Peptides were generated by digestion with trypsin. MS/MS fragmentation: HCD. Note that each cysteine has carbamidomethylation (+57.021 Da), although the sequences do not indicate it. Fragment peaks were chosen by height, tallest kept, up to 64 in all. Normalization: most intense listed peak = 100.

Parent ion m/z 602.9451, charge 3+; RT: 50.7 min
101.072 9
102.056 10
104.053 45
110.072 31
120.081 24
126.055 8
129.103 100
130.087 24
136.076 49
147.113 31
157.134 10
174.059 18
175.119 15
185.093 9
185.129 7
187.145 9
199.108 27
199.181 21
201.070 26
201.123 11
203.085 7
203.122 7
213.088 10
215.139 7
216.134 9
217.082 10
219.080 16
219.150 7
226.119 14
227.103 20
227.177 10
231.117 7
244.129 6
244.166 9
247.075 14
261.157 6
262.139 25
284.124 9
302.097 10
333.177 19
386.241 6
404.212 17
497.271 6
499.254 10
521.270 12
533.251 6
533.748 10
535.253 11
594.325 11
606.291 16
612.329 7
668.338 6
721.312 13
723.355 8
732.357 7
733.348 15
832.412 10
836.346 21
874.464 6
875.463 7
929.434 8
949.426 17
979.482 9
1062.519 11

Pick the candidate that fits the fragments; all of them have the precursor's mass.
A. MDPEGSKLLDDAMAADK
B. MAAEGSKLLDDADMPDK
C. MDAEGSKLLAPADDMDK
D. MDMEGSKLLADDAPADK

A, i.e. MDPEGSKLLDDAMAADK.

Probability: 0.99
Peak annotations: 102.056 (Imm-E), 104.053 (Imm-M), 129.103 (y1-H2O+), 130.087 (y1-NH3+), 147.113 (y1+), 219.080 (a2+), 244.129 (y2-H2O+), 247.075 (b2+), 262.139 (y2+), 284.124 (int PEG), 302.097 (int DDA), 333.177 (y3+), 386.241 (int GSKL), 404.212 (y4+), 499.254 (int PEGSK), 535.253 (y5+), 606.291 (y6+), 721.312 (y7+), 723.355 (y14-H2O++), 732.357 (y14++), 836.346 (y8+), 949.426 (y9+), 1062.519 (y10+)